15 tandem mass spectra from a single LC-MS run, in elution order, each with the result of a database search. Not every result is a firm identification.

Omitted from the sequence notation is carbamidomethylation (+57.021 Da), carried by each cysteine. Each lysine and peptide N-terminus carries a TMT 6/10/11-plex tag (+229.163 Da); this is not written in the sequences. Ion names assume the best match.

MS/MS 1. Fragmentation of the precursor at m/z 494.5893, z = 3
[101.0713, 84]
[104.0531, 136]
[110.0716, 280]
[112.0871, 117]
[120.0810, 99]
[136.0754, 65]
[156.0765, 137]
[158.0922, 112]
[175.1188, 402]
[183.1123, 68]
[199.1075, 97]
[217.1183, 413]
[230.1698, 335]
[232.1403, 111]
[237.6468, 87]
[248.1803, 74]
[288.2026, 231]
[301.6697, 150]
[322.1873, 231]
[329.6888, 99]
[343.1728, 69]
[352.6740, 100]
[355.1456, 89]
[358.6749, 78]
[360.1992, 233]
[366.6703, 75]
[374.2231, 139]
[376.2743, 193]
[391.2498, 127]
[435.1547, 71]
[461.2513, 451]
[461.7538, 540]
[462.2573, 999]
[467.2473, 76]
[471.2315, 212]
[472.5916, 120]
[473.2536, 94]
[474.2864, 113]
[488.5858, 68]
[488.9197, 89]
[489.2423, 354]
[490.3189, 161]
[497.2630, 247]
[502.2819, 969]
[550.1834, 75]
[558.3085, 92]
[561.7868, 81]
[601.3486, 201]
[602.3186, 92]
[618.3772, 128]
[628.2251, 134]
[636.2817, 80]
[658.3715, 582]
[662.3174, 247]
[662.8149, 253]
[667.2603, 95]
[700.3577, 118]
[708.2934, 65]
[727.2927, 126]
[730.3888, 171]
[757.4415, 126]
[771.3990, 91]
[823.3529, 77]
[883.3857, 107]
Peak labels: no ion series assigned
Top candidate: no reliable match

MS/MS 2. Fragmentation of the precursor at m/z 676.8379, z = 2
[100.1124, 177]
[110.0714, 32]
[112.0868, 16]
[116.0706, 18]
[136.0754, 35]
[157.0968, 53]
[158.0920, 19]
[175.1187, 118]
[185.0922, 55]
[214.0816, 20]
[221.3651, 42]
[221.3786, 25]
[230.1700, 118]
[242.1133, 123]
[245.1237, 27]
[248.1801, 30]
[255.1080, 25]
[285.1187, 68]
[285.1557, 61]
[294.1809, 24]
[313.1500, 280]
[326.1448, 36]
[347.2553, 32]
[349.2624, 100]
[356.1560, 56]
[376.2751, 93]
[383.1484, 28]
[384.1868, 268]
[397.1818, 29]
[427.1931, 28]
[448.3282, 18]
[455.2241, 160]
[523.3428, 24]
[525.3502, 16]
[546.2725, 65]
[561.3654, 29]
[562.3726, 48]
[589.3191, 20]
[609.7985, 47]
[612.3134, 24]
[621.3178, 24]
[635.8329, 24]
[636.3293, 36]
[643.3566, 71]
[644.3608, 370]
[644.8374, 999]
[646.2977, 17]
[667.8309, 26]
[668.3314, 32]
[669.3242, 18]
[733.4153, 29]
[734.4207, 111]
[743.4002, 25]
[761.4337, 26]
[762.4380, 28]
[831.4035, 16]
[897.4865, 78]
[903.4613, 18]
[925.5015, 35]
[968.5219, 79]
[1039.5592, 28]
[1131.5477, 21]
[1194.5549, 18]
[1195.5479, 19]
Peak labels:
y1 +R: 175.1187
b3 +SND: 546.2725
b6 +EVG: 831.4035
y1-NH3: 158.0920
y2-NH3: 245.1237
y7-CH4SO: 743.4002
parent-CH4SO^2: 644.8374
parent-H2O^2: 667.8309
parent-NH3^2: 668.3314
Imm-R-NH3: 112.0868
tag ion: 230.1700
Top candidate: SNDEVGM[+15.9949]LSR
Confidence in the match: tentative, 40%

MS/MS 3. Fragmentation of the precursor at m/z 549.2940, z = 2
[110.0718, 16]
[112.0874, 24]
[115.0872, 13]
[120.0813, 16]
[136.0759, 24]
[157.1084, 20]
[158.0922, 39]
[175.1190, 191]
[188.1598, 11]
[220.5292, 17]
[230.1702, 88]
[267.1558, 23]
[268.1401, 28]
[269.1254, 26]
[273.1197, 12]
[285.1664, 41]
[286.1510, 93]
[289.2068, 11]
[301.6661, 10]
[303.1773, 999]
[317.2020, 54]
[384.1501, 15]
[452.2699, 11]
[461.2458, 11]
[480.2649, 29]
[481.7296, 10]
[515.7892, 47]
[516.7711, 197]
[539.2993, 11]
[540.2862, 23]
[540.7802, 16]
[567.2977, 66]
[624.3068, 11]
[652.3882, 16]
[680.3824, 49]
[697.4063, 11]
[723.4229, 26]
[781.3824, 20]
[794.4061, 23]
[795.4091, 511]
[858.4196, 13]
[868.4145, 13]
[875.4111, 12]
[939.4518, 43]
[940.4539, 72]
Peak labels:
y1 +R: 175.1190
y2 +Q: 303.1773
y6: 781.3824
b1 +S: 317.2020
b2 +Y: 480.2649
b3 +S: 567.2977
b4 +L: 680.3824
b5 +D: 795.4091
y1-H2O: 157.1084
y1-NH3: 158.0922
y2-H2O: 285.1664
y2-NH3: 286.1510
a1: 289.2068
a2: 452.2699
a3: 539.2993
a4: 652.3882
parent-H2O^2: 540.2862
parent-NH3^2: 540.7802
Imm-R-NH3: 112.0874
Imm-Y: 136.0759
tag ion: 230.1702
Top candidate: SYSLDQR
Confidence in the match: good, 90%
Theoretical neutral mass: 1096.5716 Da
Precursor mass error: +1.7 ppm
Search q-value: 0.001

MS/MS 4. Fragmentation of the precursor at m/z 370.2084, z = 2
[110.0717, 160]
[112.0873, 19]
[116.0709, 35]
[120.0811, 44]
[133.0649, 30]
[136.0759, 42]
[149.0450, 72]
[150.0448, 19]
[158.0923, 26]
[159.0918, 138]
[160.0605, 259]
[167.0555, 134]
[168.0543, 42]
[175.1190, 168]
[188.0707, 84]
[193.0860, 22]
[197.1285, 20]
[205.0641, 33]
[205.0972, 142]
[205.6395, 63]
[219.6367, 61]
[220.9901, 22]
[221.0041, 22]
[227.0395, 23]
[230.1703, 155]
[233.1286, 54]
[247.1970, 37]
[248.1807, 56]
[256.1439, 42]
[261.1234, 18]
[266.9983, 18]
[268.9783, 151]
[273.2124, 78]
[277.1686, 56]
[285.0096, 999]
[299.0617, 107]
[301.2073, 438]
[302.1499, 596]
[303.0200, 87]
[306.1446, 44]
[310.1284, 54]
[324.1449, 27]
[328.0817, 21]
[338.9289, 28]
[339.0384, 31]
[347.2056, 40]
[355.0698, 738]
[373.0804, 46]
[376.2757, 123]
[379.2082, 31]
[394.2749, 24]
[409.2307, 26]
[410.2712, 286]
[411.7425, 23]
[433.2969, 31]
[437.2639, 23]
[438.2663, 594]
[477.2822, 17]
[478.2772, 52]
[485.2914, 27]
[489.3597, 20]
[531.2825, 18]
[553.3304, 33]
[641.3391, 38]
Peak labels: no ion series assigned
Top candidate: no confident match

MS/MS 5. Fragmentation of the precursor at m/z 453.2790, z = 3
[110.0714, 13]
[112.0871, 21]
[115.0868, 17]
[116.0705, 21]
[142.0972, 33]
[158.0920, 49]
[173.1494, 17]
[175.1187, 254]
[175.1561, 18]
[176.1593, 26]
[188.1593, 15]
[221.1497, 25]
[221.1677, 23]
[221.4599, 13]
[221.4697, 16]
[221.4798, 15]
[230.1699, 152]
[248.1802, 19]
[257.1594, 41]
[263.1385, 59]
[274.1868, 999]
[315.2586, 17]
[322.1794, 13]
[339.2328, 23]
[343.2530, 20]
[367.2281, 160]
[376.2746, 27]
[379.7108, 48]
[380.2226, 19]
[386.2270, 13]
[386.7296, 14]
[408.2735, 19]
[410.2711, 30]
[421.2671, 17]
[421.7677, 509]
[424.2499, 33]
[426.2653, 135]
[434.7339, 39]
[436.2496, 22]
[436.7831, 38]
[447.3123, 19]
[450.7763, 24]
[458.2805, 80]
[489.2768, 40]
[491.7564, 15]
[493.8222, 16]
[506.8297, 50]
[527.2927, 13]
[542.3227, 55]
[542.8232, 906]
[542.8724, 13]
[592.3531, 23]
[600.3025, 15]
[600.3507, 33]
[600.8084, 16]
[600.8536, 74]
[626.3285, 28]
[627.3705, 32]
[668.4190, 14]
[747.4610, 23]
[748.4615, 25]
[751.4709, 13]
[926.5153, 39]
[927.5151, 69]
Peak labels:
y1 +R: 175.1187
y2 +V: 274.1868
y6^2: 450.7763
b1 +L: 343.2530
b2 +D: 458.2805
b3^2 +K: 408.2735
b4^2 +G: 436.7831
b6^2 +PD: 542.8232
b7^2 +V: 592.3531
y1-NH3: 158.0920
y2-NH3: 257.1594
a1: 315.2586
Imm-R-NH3: 112.0871
tag ion: 230.1699
Top candidate: LDKGPDVR
Confidence in the match: fair, 80%

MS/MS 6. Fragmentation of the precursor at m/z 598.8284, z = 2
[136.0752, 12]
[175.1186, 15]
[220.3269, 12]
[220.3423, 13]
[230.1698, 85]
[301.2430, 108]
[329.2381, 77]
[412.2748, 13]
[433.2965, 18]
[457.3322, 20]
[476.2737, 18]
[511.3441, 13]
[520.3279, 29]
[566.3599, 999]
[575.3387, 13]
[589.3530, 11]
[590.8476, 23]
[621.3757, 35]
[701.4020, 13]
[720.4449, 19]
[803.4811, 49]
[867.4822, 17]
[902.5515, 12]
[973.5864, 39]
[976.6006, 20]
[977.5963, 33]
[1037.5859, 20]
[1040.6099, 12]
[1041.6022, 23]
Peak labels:
y1 +R: 175.1186
b5: 701.4020
Imm-Y: 136.0752
tag ion: 230.1698
Top candidate: SAALEYASR
Confidence in the match: tentative, 60%
Likely co-fragmented peptide: VM[+15.9949]VTSGK (2+, m/z 598.36): y2 433.2965, b2 476.2737, y3 520.3279, b3 575.3387, y4 621.3757, y5 720.4449, y6 867.4822

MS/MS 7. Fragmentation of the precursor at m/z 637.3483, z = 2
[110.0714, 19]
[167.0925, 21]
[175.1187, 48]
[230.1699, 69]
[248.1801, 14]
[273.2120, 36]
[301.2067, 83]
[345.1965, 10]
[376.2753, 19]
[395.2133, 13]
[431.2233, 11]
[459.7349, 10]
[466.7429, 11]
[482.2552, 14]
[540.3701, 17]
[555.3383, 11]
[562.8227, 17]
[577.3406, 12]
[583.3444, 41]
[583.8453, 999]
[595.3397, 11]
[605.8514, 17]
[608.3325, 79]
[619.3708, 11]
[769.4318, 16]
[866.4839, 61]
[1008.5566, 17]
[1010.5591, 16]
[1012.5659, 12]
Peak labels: no ion series assigned
Top candidate: no confident match

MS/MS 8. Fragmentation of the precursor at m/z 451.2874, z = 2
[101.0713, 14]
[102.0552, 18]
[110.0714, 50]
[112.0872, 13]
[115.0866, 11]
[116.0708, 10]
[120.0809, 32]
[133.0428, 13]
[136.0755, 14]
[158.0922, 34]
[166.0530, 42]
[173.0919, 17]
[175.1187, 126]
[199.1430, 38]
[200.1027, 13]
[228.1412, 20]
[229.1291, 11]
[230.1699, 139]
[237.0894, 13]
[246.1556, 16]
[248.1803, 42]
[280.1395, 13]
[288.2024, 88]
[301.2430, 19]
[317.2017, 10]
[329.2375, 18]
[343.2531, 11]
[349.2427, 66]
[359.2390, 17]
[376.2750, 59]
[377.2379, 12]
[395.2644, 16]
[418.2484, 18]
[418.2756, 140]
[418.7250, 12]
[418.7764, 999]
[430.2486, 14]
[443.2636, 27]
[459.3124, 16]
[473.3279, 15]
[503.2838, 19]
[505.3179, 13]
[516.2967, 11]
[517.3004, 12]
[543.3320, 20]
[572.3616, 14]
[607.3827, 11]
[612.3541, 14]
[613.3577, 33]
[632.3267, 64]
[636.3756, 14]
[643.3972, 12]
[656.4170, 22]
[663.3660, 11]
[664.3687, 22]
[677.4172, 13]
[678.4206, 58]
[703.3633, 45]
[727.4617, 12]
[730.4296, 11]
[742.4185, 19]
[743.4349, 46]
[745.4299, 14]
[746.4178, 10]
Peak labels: no ion series assigned
Top candidate: unidentified

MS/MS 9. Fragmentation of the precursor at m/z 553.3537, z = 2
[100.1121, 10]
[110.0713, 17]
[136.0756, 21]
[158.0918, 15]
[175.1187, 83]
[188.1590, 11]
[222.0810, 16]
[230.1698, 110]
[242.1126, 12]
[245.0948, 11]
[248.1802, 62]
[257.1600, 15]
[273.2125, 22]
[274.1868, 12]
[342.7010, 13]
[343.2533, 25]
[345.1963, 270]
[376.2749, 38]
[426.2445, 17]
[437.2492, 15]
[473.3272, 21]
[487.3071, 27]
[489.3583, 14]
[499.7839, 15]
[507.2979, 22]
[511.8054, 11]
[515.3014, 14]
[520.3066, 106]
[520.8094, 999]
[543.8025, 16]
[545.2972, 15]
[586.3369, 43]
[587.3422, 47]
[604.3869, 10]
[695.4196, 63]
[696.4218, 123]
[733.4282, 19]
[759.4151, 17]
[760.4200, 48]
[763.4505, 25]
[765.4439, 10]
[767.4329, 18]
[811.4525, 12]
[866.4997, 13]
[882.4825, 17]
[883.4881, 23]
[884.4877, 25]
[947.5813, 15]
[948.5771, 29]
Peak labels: no ion series assigned
Top candidate: no peptide assigned

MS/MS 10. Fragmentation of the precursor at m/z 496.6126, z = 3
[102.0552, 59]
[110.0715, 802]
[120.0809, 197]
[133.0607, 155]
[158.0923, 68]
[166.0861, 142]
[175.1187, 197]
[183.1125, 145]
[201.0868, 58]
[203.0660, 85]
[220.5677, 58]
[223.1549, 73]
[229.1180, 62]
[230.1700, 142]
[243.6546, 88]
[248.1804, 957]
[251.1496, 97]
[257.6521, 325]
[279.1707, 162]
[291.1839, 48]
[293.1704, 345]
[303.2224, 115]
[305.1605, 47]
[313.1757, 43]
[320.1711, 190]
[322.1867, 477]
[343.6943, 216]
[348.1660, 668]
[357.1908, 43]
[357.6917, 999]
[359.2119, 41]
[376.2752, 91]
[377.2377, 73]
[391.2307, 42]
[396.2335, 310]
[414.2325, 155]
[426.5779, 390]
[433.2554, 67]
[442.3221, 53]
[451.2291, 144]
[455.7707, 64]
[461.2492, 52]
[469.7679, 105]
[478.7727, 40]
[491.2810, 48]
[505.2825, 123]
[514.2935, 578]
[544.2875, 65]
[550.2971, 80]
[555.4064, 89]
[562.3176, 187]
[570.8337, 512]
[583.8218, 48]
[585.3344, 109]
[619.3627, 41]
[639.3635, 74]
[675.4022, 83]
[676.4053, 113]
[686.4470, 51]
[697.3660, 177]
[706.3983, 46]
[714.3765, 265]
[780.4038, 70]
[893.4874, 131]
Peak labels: no ion series assigned
Top candidate: unidentified

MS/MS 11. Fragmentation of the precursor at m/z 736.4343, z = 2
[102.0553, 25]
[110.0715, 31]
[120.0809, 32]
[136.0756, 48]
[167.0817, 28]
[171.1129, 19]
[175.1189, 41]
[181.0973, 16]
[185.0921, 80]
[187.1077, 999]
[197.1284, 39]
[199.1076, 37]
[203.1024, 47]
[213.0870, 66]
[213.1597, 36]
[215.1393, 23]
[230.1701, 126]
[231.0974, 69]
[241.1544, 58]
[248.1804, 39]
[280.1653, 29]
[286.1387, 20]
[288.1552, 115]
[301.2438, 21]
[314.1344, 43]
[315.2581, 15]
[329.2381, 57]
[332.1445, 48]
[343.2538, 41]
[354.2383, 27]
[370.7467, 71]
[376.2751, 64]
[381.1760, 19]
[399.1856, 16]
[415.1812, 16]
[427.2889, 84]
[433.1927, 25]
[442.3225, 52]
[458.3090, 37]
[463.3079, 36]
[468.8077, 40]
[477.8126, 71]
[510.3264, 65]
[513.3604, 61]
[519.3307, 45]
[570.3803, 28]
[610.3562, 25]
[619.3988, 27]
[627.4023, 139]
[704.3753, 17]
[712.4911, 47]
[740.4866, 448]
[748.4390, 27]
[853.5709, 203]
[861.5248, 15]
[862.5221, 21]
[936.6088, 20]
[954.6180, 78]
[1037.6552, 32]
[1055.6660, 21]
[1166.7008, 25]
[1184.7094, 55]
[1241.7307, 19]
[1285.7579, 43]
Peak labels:
y2 +PA: 187.1077
y3 +T: 288.1552
b1 +V: 329.2381
b2 +L: 442.3225
b3 +A: 513.3604
b4 +G: 570.3803
b5 +G: 627.4023
b6 +I: 740.4866
b7 +I: 853.5709
b8 +T: 954.6180
b9 +T: 1055.6660
b10 +E: 1184.7094
b11 +T: 1285.7579
y4-H2O: 399.1856
b8-H2O: 936.6088
b9-H2O: 1037.6552
b10-H2O: 1166.7008
a1: 301.2438
a6: 712.4911
internal GI: 171.1129
internal TP-H2O: 181.0973
internal TT-H2O: 185.0921
internal IT-H2O: 197.1284
internal TP: 199.1076
internal TT: 203.1024
internal TE-H2O: 213.0870
internal IT: 215.1393
internal TE: 231.0974
internal TTE-H2O: 314.1344
internal TTE: 332.1445
internal TTET: 433.1927
Imm-E: 102.0553
tag ion: 230.1701
Top candidate: VLAGGIITTETPA
Confidence in the match: firm, 99%
Theoretical neutral mass: 1470.8496 Da
Precursor mass error: +3.0 ppm
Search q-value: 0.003
From protein: tRNA-specific 2-thiouridylase MnmA (mnmA, A0ABX6NMF9)

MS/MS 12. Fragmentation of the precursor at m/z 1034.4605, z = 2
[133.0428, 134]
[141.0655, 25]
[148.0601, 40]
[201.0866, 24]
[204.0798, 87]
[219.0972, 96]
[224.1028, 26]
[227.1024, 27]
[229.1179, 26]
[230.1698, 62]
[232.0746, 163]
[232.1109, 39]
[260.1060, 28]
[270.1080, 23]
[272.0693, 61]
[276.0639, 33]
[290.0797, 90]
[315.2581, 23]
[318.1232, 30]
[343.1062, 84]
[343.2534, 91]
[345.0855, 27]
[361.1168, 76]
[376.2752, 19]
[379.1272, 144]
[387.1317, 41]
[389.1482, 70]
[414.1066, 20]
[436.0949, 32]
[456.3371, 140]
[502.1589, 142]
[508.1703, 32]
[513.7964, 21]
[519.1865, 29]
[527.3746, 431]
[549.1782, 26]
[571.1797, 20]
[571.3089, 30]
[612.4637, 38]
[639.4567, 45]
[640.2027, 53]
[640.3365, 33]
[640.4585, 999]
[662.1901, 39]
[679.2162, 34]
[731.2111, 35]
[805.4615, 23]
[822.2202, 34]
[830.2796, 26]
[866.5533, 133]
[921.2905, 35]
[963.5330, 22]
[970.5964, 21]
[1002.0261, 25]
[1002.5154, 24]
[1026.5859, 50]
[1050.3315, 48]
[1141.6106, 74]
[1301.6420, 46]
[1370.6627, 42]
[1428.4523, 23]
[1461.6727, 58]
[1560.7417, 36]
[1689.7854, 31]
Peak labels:
y1 +E: 148.0601
y2 +A: 219.0972
y3 +C: 379.1272
y4 +E: 508.1703
y11: 1428.4523
b1 +L: 343.2534
b2 +L: 456.3371
b3 +A: 527.3746
b4 +L: 640.4585
b6 +PE: 866.5533
b7 +C: 1026.5859
b8 +D: 1141.6106
b9 +C: 1301.6420
b10 +C: 1461.6727
b11 +V: 1560.7417
b12 +E: 1689.7854
y2-H2O: 201.0866
y3-H2O: 361.1168
a1: 315.2581
a4: 612.4637
internal CA-CO: 204.0798
internal PE: 227.1024
internal VE: 229.1179
internal CA: 232.0746
internal CV-CO: 232.1109
internal CV: 260.1060
internal EC-H2O: 272.0693
internal CD: 276.0639
internal EC: 290.0797
internal PEC: 387.1317
internal CVE: 389.1482
internal CDC: 436.0949
internal PECD: 502.1589
internal CCVE: 549.1782
internal PECDC: 662.1901
internal PECDCC: 822.2202
Imm-C(cam): 133.0428
tag ion: 230.1698
Top candidate: LLALPECDCCVECAE
Confidence in the match: firm, 99%
Theoretical neutral mass: 2066.8984 Da
Precursor mass error: +3.9 ppm
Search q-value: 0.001
From protein: TraR/DksA family transcriptional regulator (DQK91_11790, A0A6P1ZF72)

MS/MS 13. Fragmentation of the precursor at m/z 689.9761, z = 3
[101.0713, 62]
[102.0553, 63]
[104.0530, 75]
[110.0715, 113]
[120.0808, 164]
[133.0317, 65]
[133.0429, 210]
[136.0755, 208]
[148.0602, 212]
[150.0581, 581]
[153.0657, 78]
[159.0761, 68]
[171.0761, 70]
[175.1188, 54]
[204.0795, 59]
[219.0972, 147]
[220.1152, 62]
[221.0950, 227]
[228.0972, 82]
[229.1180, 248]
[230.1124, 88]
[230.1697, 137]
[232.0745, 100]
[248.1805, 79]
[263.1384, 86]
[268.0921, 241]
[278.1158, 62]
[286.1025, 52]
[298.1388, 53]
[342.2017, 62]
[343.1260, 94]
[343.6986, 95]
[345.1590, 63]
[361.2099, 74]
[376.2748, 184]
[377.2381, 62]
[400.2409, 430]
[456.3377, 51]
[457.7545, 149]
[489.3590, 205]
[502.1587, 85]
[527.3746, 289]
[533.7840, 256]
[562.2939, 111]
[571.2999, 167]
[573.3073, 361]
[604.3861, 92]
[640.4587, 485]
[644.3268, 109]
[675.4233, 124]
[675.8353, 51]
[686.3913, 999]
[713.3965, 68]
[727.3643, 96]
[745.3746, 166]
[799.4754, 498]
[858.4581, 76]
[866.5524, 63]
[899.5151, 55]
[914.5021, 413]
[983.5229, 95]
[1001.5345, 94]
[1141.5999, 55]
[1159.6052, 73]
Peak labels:
y1 +E: 148.0602
y2 +A: 219.0972
b2 +LL: 456.3377
b3 +A: 527.3746
b4 +L: 640.4587
b6 +PE: 866.5524
Imm-E: 102.0553
Imm-C(cam): 133.0429
tag ion: 230.1697
Top candidate: LLALPECDCCVECAE
Confidence in the match: good, 85%
Theoretical neutral mass: 2066.8984 Da
Precursor mass error: +3.9 ppm
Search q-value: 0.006
From protein: TraR/DksA family transcriptional regulator (DQK91_11790, A0A6P1ZF72)

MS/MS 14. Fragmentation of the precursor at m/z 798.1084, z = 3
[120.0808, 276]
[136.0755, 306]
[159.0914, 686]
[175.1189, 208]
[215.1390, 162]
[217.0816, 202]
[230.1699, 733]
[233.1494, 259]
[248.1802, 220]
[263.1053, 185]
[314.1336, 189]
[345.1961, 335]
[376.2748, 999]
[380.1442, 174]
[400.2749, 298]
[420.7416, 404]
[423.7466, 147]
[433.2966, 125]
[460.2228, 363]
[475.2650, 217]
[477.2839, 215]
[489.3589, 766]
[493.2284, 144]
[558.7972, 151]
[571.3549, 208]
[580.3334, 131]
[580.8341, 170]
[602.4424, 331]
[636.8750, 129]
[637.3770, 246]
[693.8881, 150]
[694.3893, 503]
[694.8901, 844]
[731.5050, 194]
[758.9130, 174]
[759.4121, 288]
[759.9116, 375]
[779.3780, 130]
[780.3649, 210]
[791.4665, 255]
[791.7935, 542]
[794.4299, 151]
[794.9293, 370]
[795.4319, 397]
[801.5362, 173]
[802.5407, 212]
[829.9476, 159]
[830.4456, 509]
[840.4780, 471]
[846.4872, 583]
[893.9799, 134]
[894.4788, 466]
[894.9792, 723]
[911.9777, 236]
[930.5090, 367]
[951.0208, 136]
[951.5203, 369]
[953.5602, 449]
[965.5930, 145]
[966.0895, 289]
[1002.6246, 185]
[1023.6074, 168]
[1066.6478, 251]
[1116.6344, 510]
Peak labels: no ion series assigned
Top candidate: unknown

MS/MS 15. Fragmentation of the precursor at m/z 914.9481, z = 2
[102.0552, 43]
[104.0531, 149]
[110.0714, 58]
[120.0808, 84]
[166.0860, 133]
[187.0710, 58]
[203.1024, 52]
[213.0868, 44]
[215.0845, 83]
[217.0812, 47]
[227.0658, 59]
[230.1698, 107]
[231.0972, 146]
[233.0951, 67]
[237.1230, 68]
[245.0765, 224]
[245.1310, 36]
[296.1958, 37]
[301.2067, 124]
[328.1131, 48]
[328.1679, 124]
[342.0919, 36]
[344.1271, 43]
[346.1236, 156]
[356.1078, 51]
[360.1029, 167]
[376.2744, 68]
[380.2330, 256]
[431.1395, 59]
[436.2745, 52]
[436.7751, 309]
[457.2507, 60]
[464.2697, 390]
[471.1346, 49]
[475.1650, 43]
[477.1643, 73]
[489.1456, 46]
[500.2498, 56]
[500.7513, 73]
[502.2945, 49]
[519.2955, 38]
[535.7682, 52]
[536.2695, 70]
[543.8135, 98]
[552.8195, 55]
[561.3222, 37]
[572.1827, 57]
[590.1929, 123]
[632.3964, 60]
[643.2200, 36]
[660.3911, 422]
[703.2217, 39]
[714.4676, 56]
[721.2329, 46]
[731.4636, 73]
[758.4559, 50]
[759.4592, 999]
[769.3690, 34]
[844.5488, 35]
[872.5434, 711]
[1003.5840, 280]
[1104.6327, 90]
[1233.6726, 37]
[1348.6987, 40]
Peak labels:
y1 +F: 166.0860
y2 +A: 237.1230
b1 +A: 301.2067
b2 +Y: 464.2697
b3 +P: 561.3222
b4 +V: 660.3911
b5 +V: 759.4592
b6 +L: 872.5434
b7 +M: 1003.5840
b8 +T: 1104.6327
b9 +E: 1233.6726
b10 +D: 1348.6987
a2: 436.2745
a4: 632.3964
a5: 731.4636
a6: 844.5488
internal DA: 187.0710
internal TE-CO: 203.1024
internal TE-H2O: 213.0868
internal MT-H2O: 215.0845
internal ED-CO: 217.0812
internal ED-H2O: 227.0658
internal TE: 231.0972
internal MT: 233.0951
internal ED: 245.0765
internal LM: 245.1310
internal PVV: 296.1958
internal TED-H2O: 328.1131
internal DED-H2O: 342.0919
internal TED: 346.1236
internal DED: 360.1029
internal DEDA: 431.1395
internal TEDE: 475.1650
internal MTED: 477.1643
internal EDED: 489.1456
Imm-E: 102.0552
Imm-M: 104.0531
Imm-F: 120.0808
tag ion: 230.1698
Top candidate: AYPVVLMTEDEDAF
Confidence in the match: firm, 99%
Theoretical neutral mass: 1827.8804 Da
Precursor mass error: +0.7 ppm
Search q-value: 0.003
From protein: Serine/threonine protein kinase (E8L03_11370, A0ABX6NGU4)

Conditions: Species sampled: Oceanidesulfovibrio marinus. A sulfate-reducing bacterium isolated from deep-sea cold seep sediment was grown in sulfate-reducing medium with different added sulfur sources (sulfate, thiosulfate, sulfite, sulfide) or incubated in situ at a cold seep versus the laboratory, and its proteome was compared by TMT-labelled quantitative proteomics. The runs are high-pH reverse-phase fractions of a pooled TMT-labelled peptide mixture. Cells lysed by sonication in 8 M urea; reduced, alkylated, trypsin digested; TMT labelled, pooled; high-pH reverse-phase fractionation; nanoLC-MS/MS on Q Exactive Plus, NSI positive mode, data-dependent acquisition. Digestion: trypsin. The mass spectrometer used was Q Exactive Plus, with HCD as the fragmentation method.